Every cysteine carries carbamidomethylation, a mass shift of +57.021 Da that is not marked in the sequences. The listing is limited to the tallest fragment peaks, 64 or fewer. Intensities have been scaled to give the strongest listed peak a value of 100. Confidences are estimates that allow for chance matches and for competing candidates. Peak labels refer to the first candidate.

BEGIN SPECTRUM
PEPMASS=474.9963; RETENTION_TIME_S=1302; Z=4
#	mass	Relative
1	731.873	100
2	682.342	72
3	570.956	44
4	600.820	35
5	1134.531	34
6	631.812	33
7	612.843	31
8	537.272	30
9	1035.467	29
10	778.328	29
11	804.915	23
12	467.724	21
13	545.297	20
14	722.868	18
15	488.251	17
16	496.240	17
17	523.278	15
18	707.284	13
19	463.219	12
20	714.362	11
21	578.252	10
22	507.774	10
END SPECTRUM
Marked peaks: {"731.873": "y13^2", "682.342": "y12^2", "570.956": "y15^3", "1134.531": "y10", "631.812": "y11^2", "537.272": "y14^3", "1035.467": "y9", "778.328": "y7", "722.868": "y13-H2O^2", "488.251": "y13^3", "707.284": "y6", "463.219": "y4", "578.252": "y5"}
Best hit: SVTFVTKVEKAEDDSNK (very strong, 99%)
Calculated monoisotopic mass: 1895.9476 Da
Precursor mass error: +4.5 ppm
Matched intensity: 71%
Bonds covered: 11 of 16
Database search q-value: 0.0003
Measured neutral mass: 1895.956 Da
Residues whose order the peaks leave open: S1-V2, E9-K10, D14-K17

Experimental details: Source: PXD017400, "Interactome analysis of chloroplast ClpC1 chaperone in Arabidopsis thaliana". The sample originates from Arabidopsis thaliana. Sample conditions: material: rosette leaf, StrepTactin affinity eluate. Proteins were cut into peptides with trypsin. Recorded on Q Exactive.